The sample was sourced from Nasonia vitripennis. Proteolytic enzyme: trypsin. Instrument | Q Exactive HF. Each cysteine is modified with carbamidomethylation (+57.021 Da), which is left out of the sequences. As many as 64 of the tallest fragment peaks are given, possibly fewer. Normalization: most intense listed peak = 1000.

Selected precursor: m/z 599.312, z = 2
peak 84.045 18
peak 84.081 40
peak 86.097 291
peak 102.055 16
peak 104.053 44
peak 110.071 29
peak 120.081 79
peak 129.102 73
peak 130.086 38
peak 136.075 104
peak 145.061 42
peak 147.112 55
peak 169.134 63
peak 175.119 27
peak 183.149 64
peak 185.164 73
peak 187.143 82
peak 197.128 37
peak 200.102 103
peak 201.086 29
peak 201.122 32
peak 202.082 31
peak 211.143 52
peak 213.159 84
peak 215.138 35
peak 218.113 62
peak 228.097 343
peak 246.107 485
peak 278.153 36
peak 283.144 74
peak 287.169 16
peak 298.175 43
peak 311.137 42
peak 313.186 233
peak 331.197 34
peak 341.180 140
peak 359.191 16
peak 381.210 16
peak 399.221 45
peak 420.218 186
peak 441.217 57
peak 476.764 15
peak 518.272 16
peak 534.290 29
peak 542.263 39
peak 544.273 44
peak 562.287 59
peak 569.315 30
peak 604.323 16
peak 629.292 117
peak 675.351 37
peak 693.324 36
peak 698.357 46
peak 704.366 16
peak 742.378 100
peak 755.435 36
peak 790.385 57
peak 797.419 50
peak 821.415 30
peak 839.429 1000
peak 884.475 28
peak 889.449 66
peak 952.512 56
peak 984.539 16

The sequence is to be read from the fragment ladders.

The precursor ion at m/z 599.312 carries charge 2+, so its neutral mass is 1196.609 Da.

Here is the y series, read from the C-terminus and starting from water plus a proton (19.018):
y1 147.112: +128.094 = K
y2 278.153: +131.041 = M
y3 441.217: +163.064 = Y
y4 542.263: +101.046 = T
y5 629.292: +87.029 = S
y6 742.378: +113.086 = L/I
y7 839.429: +97.051 = P
y8 952.512: +113.083 = L/I
Mass difference, last y ion to MH+: 245.10 = an unread stretch

Starting from a proton (1.007), the b series reads from the N-terminus:
b2 145.061: +144.054 = possibly G + S
b3 246.107: +101.046 = T
b4 359.191: +113.084 = L/I

What the steps support is [gap 144.054]TLPLSTYMK; they leave the rest open. L = Leu or Ile.

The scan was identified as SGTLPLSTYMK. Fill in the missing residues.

144.054 Da is SG, whose residues add up to 144.053.
The whole peptide comes to 1196.611 Da, against 1196.609 measured.

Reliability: 0.99
Peak annotations:
84.08,Imm-K-NH3
86.10,Imm-L/I
104.05,Imm-M
129.10,y1-H2O
130.09,y1-NH3
136.08,Imm-Y
145.06,b2
147.11,y1
183.15,int. LP-CO
187.14,int. TL-CO
197.13,int. TL-H2O
201.12,int. LS
211.14,int. LP
215.14,int. TL
218.11,a3
228.10,b3-H2O
246.11,b3
278.15,y2
298.18,int. PLS
331.20,a4
341.18,b4-H2O
359.19,b4
399.22,int. PLST
420.22,y7²⁺
441.22,y3
476.76,y8²⁺
542.26,y4
562.29,int. PLSTY
629.29,y5
693.32,int. PLSTYM
742.38,y6
821.42,y7-H2O
839.43,y7
952.51,y8